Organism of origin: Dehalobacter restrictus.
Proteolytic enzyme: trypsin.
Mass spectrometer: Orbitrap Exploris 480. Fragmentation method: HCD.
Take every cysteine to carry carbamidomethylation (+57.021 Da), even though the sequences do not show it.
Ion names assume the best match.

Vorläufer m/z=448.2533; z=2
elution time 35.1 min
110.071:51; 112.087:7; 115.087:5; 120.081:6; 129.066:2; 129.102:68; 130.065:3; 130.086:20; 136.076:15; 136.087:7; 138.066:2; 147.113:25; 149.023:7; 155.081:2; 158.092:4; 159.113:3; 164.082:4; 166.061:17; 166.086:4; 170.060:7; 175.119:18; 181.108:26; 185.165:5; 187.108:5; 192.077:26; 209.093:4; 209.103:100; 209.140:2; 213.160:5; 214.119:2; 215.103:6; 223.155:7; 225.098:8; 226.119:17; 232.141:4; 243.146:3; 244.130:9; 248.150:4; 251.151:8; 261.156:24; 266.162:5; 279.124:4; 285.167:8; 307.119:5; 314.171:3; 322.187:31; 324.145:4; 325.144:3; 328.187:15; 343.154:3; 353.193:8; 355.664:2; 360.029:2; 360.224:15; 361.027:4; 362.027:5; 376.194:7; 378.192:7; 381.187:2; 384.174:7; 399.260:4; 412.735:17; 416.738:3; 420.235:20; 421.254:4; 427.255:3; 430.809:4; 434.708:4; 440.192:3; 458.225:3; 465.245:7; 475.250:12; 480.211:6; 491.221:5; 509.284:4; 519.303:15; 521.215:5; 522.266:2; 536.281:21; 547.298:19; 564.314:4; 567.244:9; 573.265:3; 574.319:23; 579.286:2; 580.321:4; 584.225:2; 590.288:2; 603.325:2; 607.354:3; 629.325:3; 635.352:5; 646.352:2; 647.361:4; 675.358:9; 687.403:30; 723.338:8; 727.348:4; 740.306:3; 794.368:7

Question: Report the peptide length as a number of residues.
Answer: Residue count: 8.

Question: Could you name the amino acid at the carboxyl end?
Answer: K = lysine.

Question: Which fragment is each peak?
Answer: 147.113 (y1 +K) | 261.156 (y2 +N) | 360.224 (y3 +V) | 475.250 (y4 +D) | 574.319 (y5 +V) | 687.403 (y6 +I) | 412.735 (y7^2 +H) | 209.103 (b2 +AH) | 322.187 (b3 +I) | 421.254 (b4 +V) | 536.281 (b5 +D) | 635.352 (b6 +V) | 129.102 (y1-18) | 130.086 (y1-17) | 243.146 (y2-18) | 244.130 (y2-17) | 458.225 (y4-17) | 181.108 (a2) | 607.354 (a6) | 185.165 (internal IV-28) | 187.108 (internal VD-28) | 213.160 (internal IV) | 214.119 (internal VN) | 215.103 (internal VD) | 223.155 (internal HI-28) | 251.151 (internal HI) | 314.171 (internal VDV) | 328.187 (internal IVD) | 427.255 (internal IVDV) | 465.245 (internal HIVD) | 110.071 (Imm-H)

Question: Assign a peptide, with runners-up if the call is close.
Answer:
- AHIVDVNK 99%

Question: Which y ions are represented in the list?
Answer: y1, y2, y3, y4, y5, y6 and y7.

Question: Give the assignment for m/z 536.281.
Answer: m/z 536.281 is labelled b5, which refers to the first 5 residues (AHIVD), charge 1+.

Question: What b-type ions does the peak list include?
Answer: b2, b3, b4, b5 and b6.

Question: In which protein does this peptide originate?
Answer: Acetolactate synthase small subunit (ilvN, A0A857DHD6), residues 111 to 118.